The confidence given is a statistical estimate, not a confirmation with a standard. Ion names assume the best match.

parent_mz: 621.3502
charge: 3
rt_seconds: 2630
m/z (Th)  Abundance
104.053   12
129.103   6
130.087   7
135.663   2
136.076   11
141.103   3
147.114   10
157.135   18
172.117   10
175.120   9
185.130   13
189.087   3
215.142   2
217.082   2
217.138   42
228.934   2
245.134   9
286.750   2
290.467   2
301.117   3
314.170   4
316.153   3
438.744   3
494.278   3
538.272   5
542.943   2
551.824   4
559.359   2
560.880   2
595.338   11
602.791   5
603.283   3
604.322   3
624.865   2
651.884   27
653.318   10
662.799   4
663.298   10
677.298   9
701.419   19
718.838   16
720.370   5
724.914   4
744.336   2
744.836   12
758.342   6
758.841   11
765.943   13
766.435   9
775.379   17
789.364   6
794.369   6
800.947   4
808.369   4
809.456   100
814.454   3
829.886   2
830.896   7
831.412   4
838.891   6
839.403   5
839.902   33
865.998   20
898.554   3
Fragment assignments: 175.120 y1 | 494.278 y4 | 720.370 y6 | 438.744 y7^2 | 551.824 y9^2 | 595.338 y10^2 | 651.884 y11^2 | 701.419 y12^2 | 765.943 y13^2 | 809.456 y14^2 | 865.998 y15^2 | 245.134 b2 | 800.947 y14-NH3^2 | 217.138 a2 | 189.087 internal SE-CO | 217.082 internal SE | 316.153 internal SEV | 104.053 imm(M) | 136.076 imm(Y)
Candidate peptides:
#1 MLSEVLSLLRPEVYGR	almost certain
Modifications: none | Molecular formula: C83H140N22O24S | Calculated monoisotopic mass: 1861.0132 Da | Mass error: +8.4 ppm | Share of listed intensity explained: 50% | Protein: Histidine kinase (C3Y92_03785, A0A4P6HH16) | Position in protein: 142-157 | Neutral mass: 1861.029 Da | Order not fixed by the main ion series: P11-E12, V13-G15

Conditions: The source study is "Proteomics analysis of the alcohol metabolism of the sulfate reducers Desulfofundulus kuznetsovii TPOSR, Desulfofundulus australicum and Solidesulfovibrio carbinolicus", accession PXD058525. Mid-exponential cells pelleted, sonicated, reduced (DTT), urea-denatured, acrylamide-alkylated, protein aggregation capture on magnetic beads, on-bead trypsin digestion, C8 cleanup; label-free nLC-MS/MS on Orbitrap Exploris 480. Conditions of this sample: material: cells; genotype: wild type; treatment: electron donor: methanol; dose: 20 mM; medium: sulfate basal medium with cobalt and vitamin B12; time: mid-exponential phase. The protein sample was treated with trypsin for digestion. Instrument used: Orbitrap Exploris 480. Fragmentation used: HCD.